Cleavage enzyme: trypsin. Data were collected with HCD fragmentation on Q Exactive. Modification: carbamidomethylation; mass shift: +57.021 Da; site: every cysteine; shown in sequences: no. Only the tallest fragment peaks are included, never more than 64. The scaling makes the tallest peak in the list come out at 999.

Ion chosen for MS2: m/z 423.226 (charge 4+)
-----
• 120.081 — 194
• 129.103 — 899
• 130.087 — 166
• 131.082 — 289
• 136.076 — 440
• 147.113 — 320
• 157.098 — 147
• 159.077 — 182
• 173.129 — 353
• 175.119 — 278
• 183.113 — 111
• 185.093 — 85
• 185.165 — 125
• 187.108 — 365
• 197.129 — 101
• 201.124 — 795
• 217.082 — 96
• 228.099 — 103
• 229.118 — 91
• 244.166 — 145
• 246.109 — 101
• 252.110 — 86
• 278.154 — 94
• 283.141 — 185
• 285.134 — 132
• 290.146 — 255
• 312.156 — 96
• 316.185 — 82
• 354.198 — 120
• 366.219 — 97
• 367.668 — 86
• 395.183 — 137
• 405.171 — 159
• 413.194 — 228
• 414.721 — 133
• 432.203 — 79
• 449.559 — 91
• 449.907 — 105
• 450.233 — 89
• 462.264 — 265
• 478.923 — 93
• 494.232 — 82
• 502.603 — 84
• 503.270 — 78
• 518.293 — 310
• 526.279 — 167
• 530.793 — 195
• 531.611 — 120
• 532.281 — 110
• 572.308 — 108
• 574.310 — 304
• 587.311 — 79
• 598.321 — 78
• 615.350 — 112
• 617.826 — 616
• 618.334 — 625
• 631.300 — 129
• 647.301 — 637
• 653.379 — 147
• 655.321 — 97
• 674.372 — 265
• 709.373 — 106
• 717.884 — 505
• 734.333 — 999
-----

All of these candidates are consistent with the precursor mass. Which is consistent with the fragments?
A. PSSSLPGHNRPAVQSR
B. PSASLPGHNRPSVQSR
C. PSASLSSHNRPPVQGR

Option C, PSASLSSHNRPPVQGR. Count the b and y ions that match: 4 for A, 9 for B and 13 for C.

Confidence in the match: 99%
Peak assignments:
mz,ion
157.098,a2
175.119,y1
185.093,b2
228.099,SAS-H2O internal
246.109,SAS internal
354.198,y9+++
432.203,b9-H2O++
462.264,y8++
478.923,y13+++
502.603,y14+++
530.793,y9++
531.611,y15+++
574.310,y10++
617.826,y11++
653.379,y6
674.372,y12++
709.373,y13-NH3++
717.884,y13++